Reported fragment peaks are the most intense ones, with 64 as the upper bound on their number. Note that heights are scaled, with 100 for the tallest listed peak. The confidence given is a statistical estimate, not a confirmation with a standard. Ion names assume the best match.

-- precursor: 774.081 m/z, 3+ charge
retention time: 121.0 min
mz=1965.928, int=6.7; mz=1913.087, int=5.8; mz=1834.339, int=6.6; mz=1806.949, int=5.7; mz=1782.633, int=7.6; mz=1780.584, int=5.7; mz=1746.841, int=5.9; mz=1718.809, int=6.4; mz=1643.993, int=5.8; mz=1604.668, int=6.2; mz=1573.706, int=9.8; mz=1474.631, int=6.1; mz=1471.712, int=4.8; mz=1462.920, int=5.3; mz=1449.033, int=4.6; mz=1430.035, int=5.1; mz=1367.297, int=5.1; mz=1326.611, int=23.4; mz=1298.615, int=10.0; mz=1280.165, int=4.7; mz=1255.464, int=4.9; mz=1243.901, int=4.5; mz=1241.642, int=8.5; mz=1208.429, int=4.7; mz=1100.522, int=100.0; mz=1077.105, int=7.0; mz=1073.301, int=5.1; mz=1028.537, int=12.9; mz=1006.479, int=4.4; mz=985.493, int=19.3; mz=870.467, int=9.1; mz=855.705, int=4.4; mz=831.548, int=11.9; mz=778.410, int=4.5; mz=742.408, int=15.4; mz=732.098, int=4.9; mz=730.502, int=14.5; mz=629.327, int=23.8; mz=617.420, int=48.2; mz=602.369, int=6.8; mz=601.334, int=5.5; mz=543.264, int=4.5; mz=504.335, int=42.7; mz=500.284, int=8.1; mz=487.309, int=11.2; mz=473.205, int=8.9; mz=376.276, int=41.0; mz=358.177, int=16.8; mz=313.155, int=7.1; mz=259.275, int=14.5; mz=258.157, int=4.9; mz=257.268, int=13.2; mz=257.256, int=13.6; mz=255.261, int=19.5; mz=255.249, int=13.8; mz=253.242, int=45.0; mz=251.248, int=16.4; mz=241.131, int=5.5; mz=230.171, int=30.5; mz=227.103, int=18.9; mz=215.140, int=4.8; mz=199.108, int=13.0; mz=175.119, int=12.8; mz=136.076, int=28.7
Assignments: 136.08 -> imm(Y), 199.11 -> PE-CO internal, 215.14 -> TI internal, 227.10 -> PE internal, 230.17 -> tag ion, 241.13 -> b2-NH3+, 258.16 -> b2+, 376.28 -> y1+, 487.31 -> y2-NH3+, 500.28 -> b4+, 504.34 -> y2+, 601.33 -> a5+, 617.42 -> y3+, 629.33 -> b5+, 730.50 -> y4+, 742.41 -> b6+, 831.55 -> y5+, 870.47 -> b7+, 985.49 -> b8+, 1100.52 -> b9+, 1298.62 -> a11+, 1326.61 -> b11+, 1573.71 -> b13-NH3+
Putative IDs:
1. TRIEEIQDDPEYTILQK(+229.16) [confident]
Modifications: a TMT 6/10/11-plex tag on K17 | Elemental formula: C99[13C]4H167N24[15N]O35 | Calculated mass: 2319.2161 Da | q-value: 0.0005 | Protein match: Uncharacterized protein (MGAL_10B076943, A0A8B6DNQ8) | Protein positions: 704-720 | Organism: Mytilus galloprovincialis | Neutral mass: 2319.221 Da

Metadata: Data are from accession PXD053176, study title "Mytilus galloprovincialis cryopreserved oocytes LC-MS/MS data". organism=Mytilus galloprovincialis. The sample: material: oocytes; multiplexed conditions: seawater control, DMSO 1.5 M, ethylene glycol 1.5 M, each cryoprotectant with flash freezing or monitored slow freezing; fraction: 2. Digestion of the proteins employed trypsin. The spectra were recorded on LTQ Orbitrap Elite.